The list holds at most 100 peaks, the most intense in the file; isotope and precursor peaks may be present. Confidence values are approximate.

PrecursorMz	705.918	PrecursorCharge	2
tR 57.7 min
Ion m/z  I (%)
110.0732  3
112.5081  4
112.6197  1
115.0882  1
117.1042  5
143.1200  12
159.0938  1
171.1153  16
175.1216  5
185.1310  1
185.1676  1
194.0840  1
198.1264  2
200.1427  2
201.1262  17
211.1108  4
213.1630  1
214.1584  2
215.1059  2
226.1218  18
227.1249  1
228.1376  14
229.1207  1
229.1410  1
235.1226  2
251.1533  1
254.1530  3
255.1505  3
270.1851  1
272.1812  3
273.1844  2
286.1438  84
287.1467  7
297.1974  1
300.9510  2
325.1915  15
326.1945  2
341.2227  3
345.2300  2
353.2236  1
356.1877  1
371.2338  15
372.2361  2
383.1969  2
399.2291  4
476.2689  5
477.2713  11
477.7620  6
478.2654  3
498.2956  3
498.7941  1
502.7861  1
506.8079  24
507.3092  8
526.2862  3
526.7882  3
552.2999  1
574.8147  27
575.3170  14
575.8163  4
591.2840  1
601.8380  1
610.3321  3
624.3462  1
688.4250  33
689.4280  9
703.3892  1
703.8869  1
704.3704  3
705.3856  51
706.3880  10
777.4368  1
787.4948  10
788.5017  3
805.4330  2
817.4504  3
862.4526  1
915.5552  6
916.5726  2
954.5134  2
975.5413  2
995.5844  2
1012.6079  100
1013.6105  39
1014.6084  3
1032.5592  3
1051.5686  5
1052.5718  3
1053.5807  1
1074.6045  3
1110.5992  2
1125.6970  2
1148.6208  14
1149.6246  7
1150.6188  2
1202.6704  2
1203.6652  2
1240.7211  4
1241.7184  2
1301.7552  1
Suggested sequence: AVDIPQVPFVAVR - 0.99
PTMs: none; Chemical formula: C66H107N17O17; Bond coverage: 8 of 12; Organism: Brochothrix thermosphacta; Order not shown by the fragments: A1-V2, P8-V10, A11-V12
Annotation:
a2 143.1200
b2 171.1153
y1 175.1216
int. PQ-CO 198.1264
int. DI-CO 201.1262
int. VD 215.1059
int. PQ 226.1218
int. PQ isotope 227.1249
int. DI 229.1207
int. VAV 270.1851
b3 286.1438
b3 isotope 287.1467
int. PQV 325.1915
int. PQV isotope 326.1945
y3 345.2300
a4 371.2338
a4 isotope 372.2361
b4 399.2291
y9-NH3++ 498.2956
y9-NH3++ isotope 498.7941
y9++ 506.8079
y9++ isotope 507.3092
b6 624.3462
y6 688.4250
y6 isotope 689.4280
y7 787.4948
y7 isotope 788.5017
y8 915.5552
y9-NH3 995.5844
y9 1012.6079
y9 isotope 1013.6105
y9 2nd isotope 1014.6084
y10 1125.6970
y11 1240.7211
y11 isotope 1241.7184
Likely co-fragmented peptide: VQIVSDHGPVIGVIASVPPHLLSEAER (4+), giving b2 228.1376, b3 341.2227, y5 591.2840, y6 704.3704, y7 817.4504, y8 954.5134, b10 1032.5592, y9 1051.5686, y10 1148.6208, b12 1202.6704

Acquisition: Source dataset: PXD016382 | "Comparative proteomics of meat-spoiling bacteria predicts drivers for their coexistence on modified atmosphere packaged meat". Recorded for this sample: material: bacterial cells; medium: meat simulation medium; time: exponential growth phase. Protease: trypsin. Measured on Q Exactive HF-X (HCD).